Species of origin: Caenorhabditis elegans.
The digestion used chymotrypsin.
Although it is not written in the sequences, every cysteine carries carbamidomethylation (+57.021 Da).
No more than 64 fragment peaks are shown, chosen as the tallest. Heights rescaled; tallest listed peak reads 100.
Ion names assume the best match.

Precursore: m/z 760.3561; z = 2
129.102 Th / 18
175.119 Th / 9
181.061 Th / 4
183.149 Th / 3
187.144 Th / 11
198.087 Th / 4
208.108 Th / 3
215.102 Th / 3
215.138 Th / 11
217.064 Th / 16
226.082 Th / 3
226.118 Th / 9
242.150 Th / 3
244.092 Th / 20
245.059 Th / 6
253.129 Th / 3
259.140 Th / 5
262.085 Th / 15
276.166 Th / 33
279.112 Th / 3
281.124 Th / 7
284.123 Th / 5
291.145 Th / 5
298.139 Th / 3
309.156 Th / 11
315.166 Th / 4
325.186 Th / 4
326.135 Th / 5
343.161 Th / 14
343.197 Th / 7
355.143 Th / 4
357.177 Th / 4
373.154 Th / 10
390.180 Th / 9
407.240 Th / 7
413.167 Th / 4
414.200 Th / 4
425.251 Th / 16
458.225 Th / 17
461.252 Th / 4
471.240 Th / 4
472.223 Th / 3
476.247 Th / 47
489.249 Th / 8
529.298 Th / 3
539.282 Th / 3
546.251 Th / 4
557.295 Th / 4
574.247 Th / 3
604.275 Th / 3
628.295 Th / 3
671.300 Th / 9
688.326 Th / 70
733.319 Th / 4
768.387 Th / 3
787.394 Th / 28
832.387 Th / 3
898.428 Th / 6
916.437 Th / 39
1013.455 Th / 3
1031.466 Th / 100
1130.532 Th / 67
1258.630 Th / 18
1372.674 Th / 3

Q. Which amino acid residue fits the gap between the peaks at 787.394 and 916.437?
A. Taking the difference yields 129.043, in agreement with glutamate (E), residue mass 129.043.

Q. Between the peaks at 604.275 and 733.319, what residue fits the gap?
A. gap=129.044; residue=glutamate (E); residue mass=129.043

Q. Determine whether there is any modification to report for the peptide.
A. Yes, namely oxidation on M1.

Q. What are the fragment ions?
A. 175.119 [y1]; 276.166 [y2]; 476.247 [y4]; 688.326 [y6]; 787.394 [y7]; 916.437 [y8]; 1031.466 [y9]; 1130.532 [y10]; 1258.630 [y11]; 1372.674 [y12]; 262.085 [b2]; 390.180 [b3]; 489.249 [b4]; 604.275 [b5]; 733.319 [b6]; 832.387 [b7]; 259.140 [y2-NH3]; 574.247 [y5-NH3]; 671.300 [y6-NH3]; 898.428 [y8-H2O]; 1013.455 [y9-H2O]; 198.087 [b2-CH4SO]; 245.059 [b2-NH3]; 373.154 [b3-NH3]; 425.251 [b4-CH4SO]; 471.240 [b4-H2O]; 472.223 [b4-NH3]; 768.387 [b7-CH4SO]; 461.252 [a4]; 215.102 [internal VD]; 284.123 [internal PDA]; 343.197 [internal KVD]; 413.167 [internal PDAE]

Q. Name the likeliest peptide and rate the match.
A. M(ox)NKVDEVPDAETR, 99%

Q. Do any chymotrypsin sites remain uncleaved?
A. No missed sites.

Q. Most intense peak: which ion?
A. Peak at m/z 1031.466, assigned y9: the last 9 residues (DEVPDAETR), charge 1+.

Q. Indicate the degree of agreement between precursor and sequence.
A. The computed m/z is 760.3565; the error is therefore -0.5 ppm.